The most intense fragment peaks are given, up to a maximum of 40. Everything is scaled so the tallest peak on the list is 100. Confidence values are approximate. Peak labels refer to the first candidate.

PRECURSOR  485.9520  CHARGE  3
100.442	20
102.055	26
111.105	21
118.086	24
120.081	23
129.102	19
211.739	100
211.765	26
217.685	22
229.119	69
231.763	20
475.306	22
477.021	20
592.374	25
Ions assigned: 118.086 -> y1, 475.306 -> b8^2+, 229.119 -> y2-H2O, 102.055 -> imm(E)
Peptide call: RKPMIIPIIM(ox)EV
Reliability: possible, 40%
Other candidates: RKPM(ox)IIPIIMEV, unlikely, 20%
Measured neutral mass: 1454.834 Da

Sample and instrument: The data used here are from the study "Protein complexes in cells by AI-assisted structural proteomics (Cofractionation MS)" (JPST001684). Sample origin: Bacillus subtilis subsp. subtilis str. 168. Conditions of this sample: strain: 168. Cleavage enzyme: trypsin. Instrument for these spectra: Q Exactive.